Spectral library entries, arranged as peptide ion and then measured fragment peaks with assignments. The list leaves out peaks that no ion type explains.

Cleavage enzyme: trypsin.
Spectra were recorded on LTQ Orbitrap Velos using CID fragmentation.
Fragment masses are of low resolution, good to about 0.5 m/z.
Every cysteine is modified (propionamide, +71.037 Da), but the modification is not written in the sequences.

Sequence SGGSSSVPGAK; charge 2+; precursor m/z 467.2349
<peaks>
[145.01,3] = b2;
[202.13,4] = b3;
[271.00,9] = b4-H2O;
[275.13,3] = y3;
[289.05,10] = b4;
[354.19,2] = y4-H2O;
[358.08,7] = b5-H2O;
[372.21,80] = y4;
[373.19,9] = y4 M+1;
[376.08,5] = b5;
[395.15,7] = y9 2+;
[423.72,4] = y10 2+;
[445.25,6] = b6-H2O;
[453.31,2] = y5-H2O;
[458.25,100] = prec-H2O 2+;
[544.23,26] = b7-H2O;
[545.25,3] = b7-H2O M+1;
[558.31,26] = y6;
[559.37,4] = y6 M+1;
[562.24,21] = b7;
[563.30,4] = b7 M+1;
[627.33,2] = y7-H2O;
[645.36,38] = y7;
[646.42,7] = y7 M+1;
[732.38,11] = y8;
[733.40,3] = y8 M+1;
[787.30,5] = b10;
[789.41,14] = y9;
[790.50,3] = y9 M+1
</peaks>
Assignment confidence: firm

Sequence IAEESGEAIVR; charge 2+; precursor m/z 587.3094
<peaks>
[175.05,5] = y1;
[185.09,13] = b2;
[274.11,32] = y2;
[314.12,14] = b3;
[366.27,5] = y7 2+;
[387.23,23] = y3;
[443.29,25] = b4;
[458.28,44] = y4;
[459.26,5] = y4 M+1;
[486.34,19] = y9-H2O 2+;
[495.31,34] = y9 2+;
[512.21,13] = b5-H2O;
[530.88,21] = y10 2+;
[578.09,54] = prec-H2O 2+;
[644.39,73] = y6;
[645.39,15] = y6 M+1;
[698.38,13] = b7-H2O;
[699.49,4] = b7-H2O M+1;
[713.44,4] = y7-H2O;
[716.23,13] = b7;
[731.42,100] = y7;
[732.43,16] = y7 M+1;
[769.38,5] = b8-H2O;
[787.37,14] = b8;
[842.53,4] = y8-H2O;
[860.50,62] = y8;
[861.47,15] = y8 M+1;
[900.44,18] = b9;
[901.46,5] = b9 M+1;
[971.46,8] = y9-H2O;
[989.50,74] = y9;
[990.50,21] = y9 M+1;
[999.61,15] = b10;
[1000.54,4] = b10 M+1;
[1060.65,19] = y10;
[1061.62,5] = y10 M+1
</peaks>
Assignment confidence: firm